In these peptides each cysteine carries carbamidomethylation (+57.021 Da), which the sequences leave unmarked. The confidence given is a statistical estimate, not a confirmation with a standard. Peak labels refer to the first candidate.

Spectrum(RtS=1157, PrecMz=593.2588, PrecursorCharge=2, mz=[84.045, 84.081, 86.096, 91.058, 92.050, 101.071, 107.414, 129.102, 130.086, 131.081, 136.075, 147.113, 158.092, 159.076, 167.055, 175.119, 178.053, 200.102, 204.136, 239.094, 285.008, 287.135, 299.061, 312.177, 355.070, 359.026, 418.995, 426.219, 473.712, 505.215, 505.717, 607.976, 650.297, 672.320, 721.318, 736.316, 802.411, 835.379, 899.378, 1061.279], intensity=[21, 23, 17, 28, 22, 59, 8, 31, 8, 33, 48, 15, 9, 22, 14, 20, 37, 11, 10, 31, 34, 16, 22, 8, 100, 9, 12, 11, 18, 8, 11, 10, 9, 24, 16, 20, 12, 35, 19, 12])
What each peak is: 175.119: y1 +R, 312.177: y2 +H, 426.219: y3 +N, 736.316: y5 +YM[+15.9949], 899.378: y6 +Y, 159.076: b2 +SA, 287.135: b3 +Q, 158.092: y1-NH3, 672.320: y5-CH4SO, 835.379: y6-CH4SO, 131.081: a2, 84.045: immonium Q-NH3, 101.071: immonium Q, 136.075: immonium Y
Ranking:
1. SAQYYM[+15.9949]NHR, probability 99%
Monoisotopic mass: 1184.5033 Da | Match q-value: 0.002 | Observed mass: 1184.503 Da | Order not fixed by the main ion series: S1-A2, Y5-M6

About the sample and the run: Recorded for this sample: organism: bacterioplankton community (unclassified bacteria); material: seawater, 0.2-3 µm filter fraction (free-living bacteria); setting: coastal North Sea, 1 m depth, spring phytoplankton bloom; time: sampling day 7; time of day: 9 pm (late); fraction: gel slice 19. The peptides result from digestion with trypsin. The mass spectrometer used was Q Exactive, with HCD as the fragmentation method.